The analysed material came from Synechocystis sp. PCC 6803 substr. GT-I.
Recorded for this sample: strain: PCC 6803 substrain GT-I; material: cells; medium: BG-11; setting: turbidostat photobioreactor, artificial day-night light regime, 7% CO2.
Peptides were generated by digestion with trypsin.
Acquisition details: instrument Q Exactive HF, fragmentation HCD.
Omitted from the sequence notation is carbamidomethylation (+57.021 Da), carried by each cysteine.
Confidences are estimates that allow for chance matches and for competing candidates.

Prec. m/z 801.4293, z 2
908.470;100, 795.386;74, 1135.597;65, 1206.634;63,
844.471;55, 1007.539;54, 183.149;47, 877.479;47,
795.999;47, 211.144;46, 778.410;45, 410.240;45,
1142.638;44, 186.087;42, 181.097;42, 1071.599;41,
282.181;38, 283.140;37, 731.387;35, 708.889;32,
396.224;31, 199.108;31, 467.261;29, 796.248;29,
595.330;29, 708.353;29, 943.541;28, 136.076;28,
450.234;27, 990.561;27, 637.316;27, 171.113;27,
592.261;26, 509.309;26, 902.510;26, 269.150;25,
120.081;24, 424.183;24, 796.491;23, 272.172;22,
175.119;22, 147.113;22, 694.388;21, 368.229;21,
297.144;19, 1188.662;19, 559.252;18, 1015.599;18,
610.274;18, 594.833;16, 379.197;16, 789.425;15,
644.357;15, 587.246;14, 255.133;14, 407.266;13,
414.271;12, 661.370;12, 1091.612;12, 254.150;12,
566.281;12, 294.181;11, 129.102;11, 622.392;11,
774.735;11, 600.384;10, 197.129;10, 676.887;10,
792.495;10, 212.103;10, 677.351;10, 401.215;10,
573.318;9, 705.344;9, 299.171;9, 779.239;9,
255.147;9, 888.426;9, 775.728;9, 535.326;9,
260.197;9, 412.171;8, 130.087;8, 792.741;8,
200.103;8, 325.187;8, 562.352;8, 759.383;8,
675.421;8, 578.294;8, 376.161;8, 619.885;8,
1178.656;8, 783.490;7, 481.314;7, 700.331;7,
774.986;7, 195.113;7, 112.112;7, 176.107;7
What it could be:
  ANPLAQVLSAAMM[+15.9949]LR	weak
  ANPLAQVLSAAM[+15.9949]MLR	weak
The doubt is over which residue is modified.
Protein's organism: Synechocystis sp.; Measured neutral mass: 1600.844 Da
Explained peaks (top candidate):
  175.119 y1
  566.281 y4
  637.316 y5
  708.353 y6
  795.386 y7
  908.470 y8
  1007.539 y9
  1135.597 y10
  1206.634 y11
  708.889 y13++
  186.087 b2
  283.140 b3
  396.224 b4
  467.261 b5
  694.388 b7
  573.318 y5-CH4SO
  644.357 y6-CH4SO
  731.387 y7-CH4SO
  844.471 y8-CH4SO
  943.541 y9-CH4SO
  1071.599 y10-CH4SO
  1142.638 y11-CH4SO
  676.887 y13-CH4SO++
  379.197 b4-NH3
  450.234 b5-NH3
  578.294 b6-NH3
  877.479 b9-NH3
  255.147 a3
  368.229 a4
  282.181 internal-PLA
  299.171 internal-AQV
  325.187 internal-NPL
  410.240 internal-PLAQ
  509.309 internal-PLAQV
  622.392 internal-PLAQVL